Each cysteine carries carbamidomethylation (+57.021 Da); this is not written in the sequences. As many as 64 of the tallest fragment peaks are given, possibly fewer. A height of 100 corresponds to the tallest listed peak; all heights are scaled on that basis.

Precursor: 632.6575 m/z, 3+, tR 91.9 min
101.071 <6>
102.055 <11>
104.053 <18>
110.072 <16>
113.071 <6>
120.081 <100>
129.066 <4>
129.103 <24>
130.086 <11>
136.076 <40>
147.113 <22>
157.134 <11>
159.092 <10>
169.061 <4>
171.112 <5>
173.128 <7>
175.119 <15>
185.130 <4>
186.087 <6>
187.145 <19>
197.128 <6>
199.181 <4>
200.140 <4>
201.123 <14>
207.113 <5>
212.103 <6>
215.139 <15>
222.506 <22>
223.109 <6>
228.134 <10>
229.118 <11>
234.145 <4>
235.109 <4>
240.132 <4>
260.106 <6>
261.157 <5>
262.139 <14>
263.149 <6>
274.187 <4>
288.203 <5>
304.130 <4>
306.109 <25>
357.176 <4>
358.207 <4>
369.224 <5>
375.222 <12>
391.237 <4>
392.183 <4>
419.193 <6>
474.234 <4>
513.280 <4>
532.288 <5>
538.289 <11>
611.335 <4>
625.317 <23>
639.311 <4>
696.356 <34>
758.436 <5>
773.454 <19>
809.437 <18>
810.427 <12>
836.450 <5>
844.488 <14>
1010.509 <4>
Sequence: ITMQN[Deamidated]LNDRLASYLDK (about even); alternatively LTMQN[Deamidated]LNDRLASYLDK (about even); alternatively ITMQNLN[Deamidated]DRLASYLDK (less likely)
Marked peaks (top candidate): 147.113: y1, 262.139: y2, 375.222: y3, 538.289: y4, 625.317: y5, 696.356: y6, 809.437: y7, 215.139: b2, 474.234: b4, 129.103: y1-H2O, 130.086: y1-NH3, 197.128: b2-H2O, 187.145: a2, 357.176: int(QN[Deamidated]L), 392.183: int(YLD), 101.071: imm Q, 104.053: imm M, 136.076: imm Y

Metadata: The sample analysed here came from Homo sapiens. Recorded for this sample: material: kidney tissue; method: LC-MS/MS, Q Exactive HF. Digestion: trypsin. Frag. method: HCD.